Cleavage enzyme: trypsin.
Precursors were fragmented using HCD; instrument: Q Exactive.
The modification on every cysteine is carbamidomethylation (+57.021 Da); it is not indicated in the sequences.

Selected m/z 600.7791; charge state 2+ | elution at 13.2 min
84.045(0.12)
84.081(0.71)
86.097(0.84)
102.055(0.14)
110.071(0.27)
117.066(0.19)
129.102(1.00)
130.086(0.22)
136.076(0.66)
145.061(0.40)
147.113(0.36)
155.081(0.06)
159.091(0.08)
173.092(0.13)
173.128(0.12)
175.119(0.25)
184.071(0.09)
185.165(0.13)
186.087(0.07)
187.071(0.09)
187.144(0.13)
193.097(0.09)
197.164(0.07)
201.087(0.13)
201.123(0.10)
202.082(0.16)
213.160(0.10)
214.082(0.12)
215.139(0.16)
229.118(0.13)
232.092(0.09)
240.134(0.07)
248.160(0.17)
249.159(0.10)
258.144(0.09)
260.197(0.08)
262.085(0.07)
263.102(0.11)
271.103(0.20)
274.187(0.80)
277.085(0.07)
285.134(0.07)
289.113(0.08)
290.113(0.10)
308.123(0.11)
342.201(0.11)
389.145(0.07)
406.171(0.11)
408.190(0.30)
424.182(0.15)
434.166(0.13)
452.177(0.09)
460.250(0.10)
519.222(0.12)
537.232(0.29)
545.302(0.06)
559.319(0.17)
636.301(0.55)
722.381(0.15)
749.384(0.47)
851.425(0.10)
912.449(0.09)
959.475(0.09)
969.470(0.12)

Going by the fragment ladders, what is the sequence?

Precursor m/z = 600.7791, charge = 2+, neutral mass = 1199.544 Da.

With water plus a proton (19.018) as the starting point, the y ladder from the C-terminus reads:
y1 147.113: +128.095 = K
y2 248.160: +101.047 = T
y3 408.190: +160.030 = C(+57.02)
y4 537.232: +129.042 = E
y5 636.301: +99.069 = V
y6 749.384: +113.083 = L/I
y7 912.449: +163.065 = Y
y8 969.470: +57.021 = G
What remains between the final y ion and the whole peptide (MH+)? 231.08 = a gap consistent with A + C(+57.02)

The b series goes from the N-terminus, and its starting value is a proton (1.007):
b2 145.061: +144.054 = a gap consistent with G + S
b3 232.092: +87.031 = S
b4 289.113: +57.021 = G
b5 452.177: +163.064 = Y

These steps get as far as (144.054 Da)SGYLVECTK, leaving the gaps open. Leu and Ile weigh the same, so both are written L.

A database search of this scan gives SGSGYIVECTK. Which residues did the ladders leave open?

- SG: calculated 144.053, observed 144.054
The whole peptide comes to 1199.549 Da, against 1199.544 measured.

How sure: 0.90
Labelled peaks: imm. E-H2O 84.045 | imm. K-NH3 84.081 | imm. L/I 86.097 | imm. E 102.055 | a2 117.066 | y1-H2O 129.102 | y1-NH3 130.086 | imm. Y 136.076 | b2 145.061 | y1 147.113 | internal-GSG-H2O 184.071 | internal-IV-CO 185.165 | internal-VE-CO 201.123 | internal-GSG 202.082 | internal-IV 213.160 | b3-H2O 214.082 | internal-VE 229.118 | b3 232.092 | y2 248.160 | internal-CT 262.085 | b4-H2O 271.103 | b4 289.113 | internal-SGY-H2O 290.113 | internal-SGY 308.123 | internal-IVE 342.201 | internal-VEC 389.145 | y3 408.190 | a5 424.182 | b5-H2O 434.166 | b5 452.177 | y4-H2O 519.222 | y4 537.232 | y5 636.301 | y6 749.384 | y7 912.449 | y8 969.470